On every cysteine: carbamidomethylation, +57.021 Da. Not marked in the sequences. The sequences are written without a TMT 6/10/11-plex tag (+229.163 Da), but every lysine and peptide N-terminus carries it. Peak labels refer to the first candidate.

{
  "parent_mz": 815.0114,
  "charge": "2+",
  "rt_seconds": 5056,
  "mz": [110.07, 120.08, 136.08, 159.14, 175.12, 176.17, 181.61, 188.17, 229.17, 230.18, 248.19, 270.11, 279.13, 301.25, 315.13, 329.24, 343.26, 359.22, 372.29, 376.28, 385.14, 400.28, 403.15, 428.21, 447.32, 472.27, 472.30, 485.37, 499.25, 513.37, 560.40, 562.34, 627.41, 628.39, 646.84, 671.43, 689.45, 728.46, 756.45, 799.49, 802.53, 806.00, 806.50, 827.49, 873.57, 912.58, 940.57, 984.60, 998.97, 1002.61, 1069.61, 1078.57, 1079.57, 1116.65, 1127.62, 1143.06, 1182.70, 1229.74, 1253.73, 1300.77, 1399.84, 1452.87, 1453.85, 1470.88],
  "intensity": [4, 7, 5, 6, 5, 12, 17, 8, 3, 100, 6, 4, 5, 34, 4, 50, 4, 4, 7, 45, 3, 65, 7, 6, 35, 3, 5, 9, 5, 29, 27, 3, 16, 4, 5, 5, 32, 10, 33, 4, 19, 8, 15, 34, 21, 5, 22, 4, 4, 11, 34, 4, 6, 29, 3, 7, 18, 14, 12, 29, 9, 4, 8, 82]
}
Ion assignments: 400.28 [b2]; 329.24 [b1]; 376.28 [y1]; 447.32 [y2]; 301.25 [a1]; 1069.61 [b8]; 827.49 [b6]; 756.45 [b5]; 689.45 [y4]; 1116.65 [y8]; 513.37 [b3]; 1300.77 [y10]; 560.40 [y3]; 940.57 [b7]; 873.57 [y6]; 802.53 [y5]; 1182.70 [b9]; 627.41 [b4]; 806.50 [p-NH3 2+]; 1229.74 [y9]; 1253.73 [b10]; 1002.61 [y7]; 728.46 [a5]; 485.37 [a3]; 806.00 [p-H2O 2+]; 372.29 [a2]; 428.21 [int AINE]; 671.43 [y4-H2O]; 912.58 [a7]; 315.13 [int NEA]; 799.49 [a6]; 984.60 [y7-H2O]
Peptide call: VAINEAIELAK (confident, 99%)
Modified residues: only the fixed ones
Elemental formula: C68[13C]8H131N15[15N]2O21
Calculated monoisotopic mass: 1627.9915 Da
Precursor mass error: +10.3 ppm
Intensity explained: 66%
Bond coverage: 10 of 10
Taxon: Escherichia coli
Measured neutral mass: 1628.008 Da

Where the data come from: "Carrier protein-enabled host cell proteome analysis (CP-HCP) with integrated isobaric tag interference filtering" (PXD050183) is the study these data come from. Derived from Escherichia coli. Sample details: strain: DH5-alpha; material: cell lysate digest; medium: LB broth. Proteins were subjected to digestion with trypsin. Instrument: Orbitrap Fusion, HCD.